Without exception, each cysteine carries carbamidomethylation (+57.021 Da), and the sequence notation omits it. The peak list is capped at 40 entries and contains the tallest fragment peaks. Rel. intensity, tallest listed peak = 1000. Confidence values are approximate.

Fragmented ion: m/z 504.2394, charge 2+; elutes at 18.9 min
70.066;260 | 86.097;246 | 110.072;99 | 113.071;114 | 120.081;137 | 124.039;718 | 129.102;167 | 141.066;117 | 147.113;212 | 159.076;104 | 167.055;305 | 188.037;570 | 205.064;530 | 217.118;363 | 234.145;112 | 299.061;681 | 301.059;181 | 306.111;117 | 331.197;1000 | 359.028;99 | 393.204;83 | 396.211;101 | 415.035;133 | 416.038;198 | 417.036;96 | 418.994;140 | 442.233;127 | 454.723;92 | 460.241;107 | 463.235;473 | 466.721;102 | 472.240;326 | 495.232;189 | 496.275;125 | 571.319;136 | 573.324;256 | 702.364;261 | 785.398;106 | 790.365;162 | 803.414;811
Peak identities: y1 147.113, y2 234.145, y3 331.197, y4 460.241, y5 573.324, y6 702.364, y7 803.414, b2 205.064, b3 306.111, y1-H2O 129.102, y2-NH3 217.118, y4-H2O 442.233, y7-H2O 785.398, y7-H2O++ 393.204, y8-H2O++ 466.721, b2-CH4SO 141.066, p-CH4SO++ 472.240, p-H2O++ 495.232, immonium P 70.066, immonium L/I 86.097
Call: GM(ox)TELEPSK - 0.99
Theoretical neutral mass: 1006.4641 Da
Error: +0.1 ppm
Share of listed intensity explained: 54%
Bonds covered: 7 of 8
Protein: Zinc transporter ZIP10 (SLC39A10, Q9ULF5)
Position in protein: 42-50
Protein's organism: Homo sapiens
Neutral mass: 1006.464 Da
Stretches of unproven order: G1-M2

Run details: The sample material stems from Homo sapiens. The sample: strain: U2OS; extract: His10-SUMO-2 conjugate purification (denaturing). Protein digestion was performed with trypsin. The spectra were recorded with HCD fragmentation.